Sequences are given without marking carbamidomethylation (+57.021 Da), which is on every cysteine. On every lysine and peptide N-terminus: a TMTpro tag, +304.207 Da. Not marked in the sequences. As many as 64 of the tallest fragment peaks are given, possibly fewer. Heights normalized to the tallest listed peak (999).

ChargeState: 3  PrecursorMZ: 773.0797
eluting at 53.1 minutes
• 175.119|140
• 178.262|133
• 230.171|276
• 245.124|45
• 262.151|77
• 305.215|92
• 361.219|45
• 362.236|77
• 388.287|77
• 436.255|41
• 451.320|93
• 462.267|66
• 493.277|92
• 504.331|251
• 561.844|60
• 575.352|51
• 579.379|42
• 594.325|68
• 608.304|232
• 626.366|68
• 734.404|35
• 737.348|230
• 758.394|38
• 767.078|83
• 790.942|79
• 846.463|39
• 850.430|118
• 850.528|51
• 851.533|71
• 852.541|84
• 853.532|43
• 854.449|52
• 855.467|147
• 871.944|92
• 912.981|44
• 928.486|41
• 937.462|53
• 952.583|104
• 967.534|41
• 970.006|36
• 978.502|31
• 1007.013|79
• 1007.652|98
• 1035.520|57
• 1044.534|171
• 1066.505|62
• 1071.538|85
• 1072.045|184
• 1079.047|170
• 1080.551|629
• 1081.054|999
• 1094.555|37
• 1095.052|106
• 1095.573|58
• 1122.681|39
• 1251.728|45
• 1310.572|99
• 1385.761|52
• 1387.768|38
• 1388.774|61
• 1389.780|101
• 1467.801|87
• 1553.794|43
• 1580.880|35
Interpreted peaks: 504.331 = y_6^2; 608.304 = b_3; 737.348 = b_4; 855.467 = y_12^2; 175.119 = y_1; 850.430 = b_5; 1310.572 = b_9; 1007.652 = y_6; 305.215 = whole tag; 871.944 = b_10^2; 493.277 = b_2; 1467.801 = y_10; 767.078 = precursor-H2O^3; 790.942 = y_11^2; 362.236 = b_1; 262.151 = y_2; 626.366 = y_8^2; 462.267 = y_4; 1066.505 = b_7; 561.844 = y_7^2; 937.462 = b_6; 575.352 = y_5; 245.124 = y_2-NH3; 1251.728 = y_8; 361.219 = y_3; 912.981 = y_13^2; 928.486 = b_11^2; 1122.681 = y_7; 846.463 = y_12-H2O^2; 970.006 = b_12-H2O^2; 734.404 = y_10^2; 1580.880 = y_11; 978.502 = y_14^2
Peptide matches:
1. GMDELSEEDKLTVSR, probability 99%
PTMs: only the fixed ones | Elemental formula: C85[13C]14H167N21[15N]4O35S | Theoretical neutral mass: 2316.2128 Da | Matched intensity: 41% | Cleavages seen: 14 of 14 | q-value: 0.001 | Protein match: ATP synthase F(1) complex catalytic subunit beta, mitochondrial (Atp5f1b, P56480) | Order not shown by the fragments: none

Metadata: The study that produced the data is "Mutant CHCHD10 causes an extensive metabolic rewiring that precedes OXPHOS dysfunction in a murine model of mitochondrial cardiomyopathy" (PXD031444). The origin of the sample is Mus musculus. Conditions of this sample: material: heart. Peptides were generated by digestion with trypsin. The instrument in this experiment was Orbitrap Fusion Lumos; ions were fragmented by HCD.